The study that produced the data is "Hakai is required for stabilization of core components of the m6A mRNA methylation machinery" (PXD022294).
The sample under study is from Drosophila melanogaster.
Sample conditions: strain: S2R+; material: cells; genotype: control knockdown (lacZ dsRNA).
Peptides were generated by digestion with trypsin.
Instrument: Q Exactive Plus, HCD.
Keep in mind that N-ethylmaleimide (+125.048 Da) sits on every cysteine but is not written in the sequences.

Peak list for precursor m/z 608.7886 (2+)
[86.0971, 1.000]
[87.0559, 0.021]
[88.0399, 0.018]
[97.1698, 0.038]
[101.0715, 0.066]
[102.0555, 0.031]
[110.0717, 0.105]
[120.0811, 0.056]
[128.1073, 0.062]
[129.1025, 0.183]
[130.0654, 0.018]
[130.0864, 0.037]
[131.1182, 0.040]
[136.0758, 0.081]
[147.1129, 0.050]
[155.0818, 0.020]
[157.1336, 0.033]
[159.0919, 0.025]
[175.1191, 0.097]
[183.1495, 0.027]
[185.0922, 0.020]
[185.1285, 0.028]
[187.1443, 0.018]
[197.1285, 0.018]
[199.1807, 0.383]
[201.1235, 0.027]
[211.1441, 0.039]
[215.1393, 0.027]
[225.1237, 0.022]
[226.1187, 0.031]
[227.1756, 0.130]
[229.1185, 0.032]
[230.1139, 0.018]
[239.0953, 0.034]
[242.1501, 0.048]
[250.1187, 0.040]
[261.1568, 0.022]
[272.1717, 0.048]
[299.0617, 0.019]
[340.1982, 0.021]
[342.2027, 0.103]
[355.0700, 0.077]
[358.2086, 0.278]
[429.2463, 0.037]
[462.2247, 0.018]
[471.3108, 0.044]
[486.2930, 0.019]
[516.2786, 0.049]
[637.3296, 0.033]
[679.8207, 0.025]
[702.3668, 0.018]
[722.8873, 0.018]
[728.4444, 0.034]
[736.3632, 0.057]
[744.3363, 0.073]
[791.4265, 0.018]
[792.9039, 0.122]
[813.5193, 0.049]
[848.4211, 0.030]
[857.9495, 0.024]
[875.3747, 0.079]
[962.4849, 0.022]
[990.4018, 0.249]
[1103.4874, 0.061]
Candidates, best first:
- ILDMCSAPGGK	99%
Backbone bonds with an ion: 9 of 10
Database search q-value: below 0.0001
Protein: LD11307p (Dmel\CG8545, A1Z909)
Position in protein: 439-449
Order not shown by the fragments: none
Assigned peaks: imm(L/I) = 86.0971, imm(D) = 88.0399, y1-H2O = 129.1025, y1-NH3 = 130.0864, y1 = 147.1129, int PG = 155.0818, a2 = 199.1807, int LD-CO = 201.1235, int APG = 226.1187, b2 = 227.1756, int LD = 229.1185, y3 = 261.1568, y4-H2O = 340.1982, b3 = 342.2027, y4 = 358.2086, y5 = 429.2463, y6 = 516.2786, y7 = 744.3363, y8 = 875.3747, y9 = 990.4018, y10 = 1103.4874